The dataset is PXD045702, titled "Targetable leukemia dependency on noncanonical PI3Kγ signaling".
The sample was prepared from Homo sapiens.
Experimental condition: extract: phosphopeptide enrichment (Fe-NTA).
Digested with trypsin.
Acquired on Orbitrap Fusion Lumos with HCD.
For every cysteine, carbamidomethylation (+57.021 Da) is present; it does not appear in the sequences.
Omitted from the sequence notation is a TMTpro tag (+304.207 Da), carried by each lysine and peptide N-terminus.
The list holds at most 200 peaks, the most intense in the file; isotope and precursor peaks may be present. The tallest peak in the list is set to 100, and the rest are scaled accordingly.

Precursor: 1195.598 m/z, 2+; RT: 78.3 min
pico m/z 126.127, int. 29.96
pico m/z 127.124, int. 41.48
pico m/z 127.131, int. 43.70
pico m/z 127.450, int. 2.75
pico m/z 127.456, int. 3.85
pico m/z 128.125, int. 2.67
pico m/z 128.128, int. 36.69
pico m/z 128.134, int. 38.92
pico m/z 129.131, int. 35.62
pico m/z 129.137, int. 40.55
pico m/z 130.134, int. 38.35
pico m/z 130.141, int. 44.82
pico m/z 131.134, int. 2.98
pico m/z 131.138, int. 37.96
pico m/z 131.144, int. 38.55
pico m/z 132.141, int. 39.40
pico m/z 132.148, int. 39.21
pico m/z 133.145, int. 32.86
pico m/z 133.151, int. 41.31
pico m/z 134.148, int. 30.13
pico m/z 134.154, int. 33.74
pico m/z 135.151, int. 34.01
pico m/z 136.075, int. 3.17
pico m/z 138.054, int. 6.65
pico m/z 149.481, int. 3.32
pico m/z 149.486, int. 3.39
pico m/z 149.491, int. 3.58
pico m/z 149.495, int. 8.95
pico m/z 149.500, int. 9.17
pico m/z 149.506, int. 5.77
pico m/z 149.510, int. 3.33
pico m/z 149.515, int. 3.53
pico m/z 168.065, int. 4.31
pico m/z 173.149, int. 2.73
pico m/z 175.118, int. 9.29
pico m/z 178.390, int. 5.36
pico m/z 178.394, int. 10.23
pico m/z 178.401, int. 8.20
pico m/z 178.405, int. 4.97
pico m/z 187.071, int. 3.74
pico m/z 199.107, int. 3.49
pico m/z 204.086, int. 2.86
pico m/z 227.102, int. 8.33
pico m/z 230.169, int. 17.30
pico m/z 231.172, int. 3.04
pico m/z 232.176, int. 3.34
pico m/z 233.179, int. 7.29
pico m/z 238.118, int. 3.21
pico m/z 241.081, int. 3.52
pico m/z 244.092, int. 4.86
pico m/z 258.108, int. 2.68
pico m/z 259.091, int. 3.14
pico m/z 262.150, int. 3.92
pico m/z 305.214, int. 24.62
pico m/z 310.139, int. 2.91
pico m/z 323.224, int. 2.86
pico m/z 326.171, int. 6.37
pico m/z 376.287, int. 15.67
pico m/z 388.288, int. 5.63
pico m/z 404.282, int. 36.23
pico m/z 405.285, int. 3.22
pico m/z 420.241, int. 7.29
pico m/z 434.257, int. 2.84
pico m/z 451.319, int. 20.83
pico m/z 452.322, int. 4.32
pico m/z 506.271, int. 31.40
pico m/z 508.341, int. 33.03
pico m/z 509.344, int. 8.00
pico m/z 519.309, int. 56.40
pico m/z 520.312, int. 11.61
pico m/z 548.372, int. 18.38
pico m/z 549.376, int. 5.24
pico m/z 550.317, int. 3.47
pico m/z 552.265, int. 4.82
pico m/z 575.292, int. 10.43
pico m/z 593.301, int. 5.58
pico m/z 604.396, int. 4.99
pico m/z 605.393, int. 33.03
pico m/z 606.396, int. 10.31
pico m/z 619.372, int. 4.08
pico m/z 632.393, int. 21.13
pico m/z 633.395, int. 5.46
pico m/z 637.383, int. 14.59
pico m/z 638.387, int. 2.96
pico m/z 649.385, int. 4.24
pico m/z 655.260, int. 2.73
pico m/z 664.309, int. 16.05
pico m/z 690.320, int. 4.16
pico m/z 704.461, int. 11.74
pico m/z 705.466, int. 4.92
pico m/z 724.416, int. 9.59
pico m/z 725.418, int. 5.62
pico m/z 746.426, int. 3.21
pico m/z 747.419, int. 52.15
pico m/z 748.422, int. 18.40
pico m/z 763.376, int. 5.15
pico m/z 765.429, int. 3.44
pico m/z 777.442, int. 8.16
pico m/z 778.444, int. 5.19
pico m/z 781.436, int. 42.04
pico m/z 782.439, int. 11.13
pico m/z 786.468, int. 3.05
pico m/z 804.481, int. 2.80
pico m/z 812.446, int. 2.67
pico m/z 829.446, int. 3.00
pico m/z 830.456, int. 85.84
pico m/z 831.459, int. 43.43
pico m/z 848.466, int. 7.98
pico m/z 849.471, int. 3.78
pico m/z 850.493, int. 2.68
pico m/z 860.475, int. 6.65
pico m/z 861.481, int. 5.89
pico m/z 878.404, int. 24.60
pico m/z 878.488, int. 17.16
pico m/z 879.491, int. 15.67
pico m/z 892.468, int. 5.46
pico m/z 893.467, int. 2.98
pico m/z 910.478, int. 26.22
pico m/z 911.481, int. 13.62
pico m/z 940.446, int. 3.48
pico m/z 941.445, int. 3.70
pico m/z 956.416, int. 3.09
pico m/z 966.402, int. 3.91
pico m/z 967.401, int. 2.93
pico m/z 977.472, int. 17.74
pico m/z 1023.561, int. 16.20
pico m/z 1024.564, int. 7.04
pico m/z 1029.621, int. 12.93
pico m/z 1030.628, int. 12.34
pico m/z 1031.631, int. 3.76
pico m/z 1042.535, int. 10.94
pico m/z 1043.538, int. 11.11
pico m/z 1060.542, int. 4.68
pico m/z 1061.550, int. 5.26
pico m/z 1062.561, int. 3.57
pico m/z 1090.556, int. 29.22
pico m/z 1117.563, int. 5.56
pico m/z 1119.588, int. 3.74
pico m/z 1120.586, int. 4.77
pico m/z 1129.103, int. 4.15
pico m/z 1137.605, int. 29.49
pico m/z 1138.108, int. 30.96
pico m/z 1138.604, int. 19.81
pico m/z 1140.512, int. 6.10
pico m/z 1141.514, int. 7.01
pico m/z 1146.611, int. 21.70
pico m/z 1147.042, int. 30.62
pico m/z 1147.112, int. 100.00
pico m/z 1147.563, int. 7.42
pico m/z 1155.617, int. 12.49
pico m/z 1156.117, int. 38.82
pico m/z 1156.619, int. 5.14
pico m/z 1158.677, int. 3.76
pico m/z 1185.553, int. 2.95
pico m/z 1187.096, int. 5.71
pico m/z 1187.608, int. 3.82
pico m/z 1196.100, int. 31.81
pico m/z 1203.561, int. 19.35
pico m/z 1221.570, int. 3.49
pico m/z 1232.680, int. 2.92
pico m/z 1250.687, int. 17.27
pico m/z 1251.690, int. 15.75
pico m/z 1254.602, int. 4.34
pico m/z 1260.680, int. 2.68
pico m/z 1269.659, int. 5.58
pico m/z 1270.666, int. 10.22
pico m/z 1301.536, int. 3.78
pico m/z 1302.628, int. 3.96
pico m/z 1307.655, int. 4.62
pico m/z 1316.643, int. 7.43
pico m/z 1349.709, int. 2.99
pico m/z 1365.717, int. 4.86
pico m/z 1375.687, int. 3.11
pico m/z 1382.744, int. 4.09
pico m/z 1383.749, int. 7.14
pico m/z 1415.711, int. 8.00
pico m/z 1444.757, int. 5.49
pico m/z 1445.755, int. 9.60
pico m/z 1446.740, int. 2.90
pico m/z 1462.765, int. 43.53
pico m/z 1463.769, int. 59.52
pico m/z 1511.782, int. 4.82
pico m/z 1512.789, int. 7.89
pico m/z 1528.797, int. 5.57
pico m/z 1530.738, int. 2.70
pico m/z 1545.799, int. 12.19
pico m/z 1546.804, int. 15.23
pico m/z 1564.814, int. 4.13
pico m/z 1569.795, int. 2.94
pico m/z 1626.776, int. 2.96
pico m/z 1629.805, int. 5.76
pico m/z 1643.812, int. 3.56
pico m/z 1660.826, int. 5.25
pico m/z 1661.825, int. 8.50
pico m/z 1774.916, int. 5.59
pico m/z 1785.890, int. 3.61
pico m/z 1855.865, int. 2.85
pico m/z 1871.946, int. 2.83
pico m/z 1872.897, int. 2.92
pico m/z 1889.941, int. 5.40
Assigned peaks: 451.319 [y1 +K], 508.341 [y2 +G], 637.383 [y3 +E], 724.416 [y4 +S], 781.436 [y5 +G], 910.478 [y6 +E], 1023.561 [y7 +I], 1137.605 [y8 +N], 1250.687 [y9 +I], 1365.717 [y10 +D], 1462.765 [y11 +P], 404.282 [b1 +V], 519.309 [b2 +D], 632.393 [b3 +I], 747.419 [b4 +D], 1140.512 [b7 +T[Phospho]PD], 619.372 [y3-H2O], 892.468 [y6-H2O], 1119.588 [y8-H2O], 1120.586 [y8-NH3], 1232.680 [y9-H2O], 1444.757 [y11-H2O], 1545.799 [y12-H3PO4], 1660.826 [y13-H3PO4], 830.456 [b5-H3PO4], 1042.535 [b7-H3PO4], 1155.617 [b8-H3PO4], 1269.659 [b9-H3PO4], 1382.744 [b10-H3PO4], 1511.782 [b11-H3PO4], 376.287 [a1], 604.396 [a3], 1146.611 [precursor-H3PO4++], 1187.096 [precursor-NH3++], 187.071 [internal EG], 326.171 [internal PDI], 305.214 [tag ion], 126.127 [tag reporter], 127.124 [tag reporter], 127.131 [tag reporter], 128.125 [tag reporter], 128.128 [tag reporter], 128.134 [tag reporter], 129.131 [tag reporter], 129.137 [tag reporter], 130.134 [tag reporter], 130.141 [tag reporter], 131.134 [tag reporter], 131.138 [tag reporter], 131.144 [tag reporter], 132.141 [tag reporter], 132.148 [tag reporter], 133.145 [tag reporter], 133.151 [tag reporter], 134.148 [tag reporter], 134.154 [tag reporter], 135.151 [tag reporter], 405.285 [b1 isotope], 452.322 [y1 isotope], 509.344 [y2 isotope], 520.312 [b2 isotope], 633.395 [b3 isotope], 638.387 [y3 isotope], 725.418 [y4 isotope], 748.422 [b4 isotope], 782.439 [y5 isotope], 831.459 [b5-H3PO4 isotope], 893.467 [y6-H2O isotope], 911.481 [y6 isotope], 1024.564 [y7 isotope], 1043.538 [b7-H3PO4 isotope], 1138.604 [y8 isotope], 1141.514 [b7 isotope], 1156.619 [b8-H3PO4 isotope], 1251.690 [y9 isotope], 1445.755 [y11-H2O isotope], 1463.769 [y11 isotope], 1512.789 [b11-H3PO4 isotope], 1546.804 [y12-H3PO4 isotope], 1661.825 [y13-H3PO4 isotope]
Peptide call: VDIDT[Phospho]PDINIEGSEGK (99%)
Modifications: phosphorylation on T5; Elemental formula: C87[13C]14H167N20[15N]4O39P; Protein's organism: Homo sapiens; Residues the ladder does not order: none